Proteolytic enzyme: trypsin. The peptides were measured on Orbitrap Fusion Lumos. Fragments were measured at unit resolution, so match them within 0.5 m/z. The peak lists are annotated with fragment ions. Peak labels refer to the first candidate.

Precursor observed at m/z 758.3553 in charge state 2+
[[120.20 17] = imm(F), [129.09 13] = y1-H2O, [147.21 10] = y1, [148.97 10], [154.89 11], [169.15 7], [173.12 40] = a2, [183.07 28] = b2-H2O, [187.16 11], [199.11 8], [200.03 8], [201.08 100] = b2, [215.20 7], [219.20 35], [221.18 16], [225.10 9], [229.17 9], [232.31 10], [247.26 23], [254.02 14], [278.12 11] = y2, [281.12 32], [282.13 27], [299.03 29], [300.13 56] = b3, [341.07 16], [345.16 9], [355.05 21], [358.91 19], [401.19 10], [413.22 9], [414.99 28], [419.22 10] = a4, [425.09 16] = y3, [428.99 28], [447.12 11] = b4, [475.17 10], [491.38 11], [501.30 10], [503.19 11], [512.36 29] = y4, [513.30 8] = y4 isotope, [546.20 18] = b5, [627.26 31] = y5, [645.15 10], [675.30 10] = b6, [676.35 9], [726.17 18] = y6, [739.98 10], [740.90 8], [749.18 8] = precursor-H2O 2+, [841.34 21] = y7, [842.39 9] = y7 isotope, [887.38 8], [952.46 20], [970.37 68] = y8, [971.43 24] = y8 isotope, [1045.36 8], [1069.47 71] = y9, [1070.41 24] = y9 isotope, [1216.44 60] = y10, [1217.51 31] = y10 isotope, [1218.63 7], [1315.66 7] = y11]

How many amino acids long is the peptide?
13 amino acid residues.

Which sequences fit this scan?
EAVFVEDVDSFMK
Confidence in the match: almost certain

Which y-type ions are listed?
y1, y2, y3, y4, y5, y6, y7, y8, y9, y10 and y11.

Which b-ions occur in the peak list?
b2, b3, b4, b5 and b6.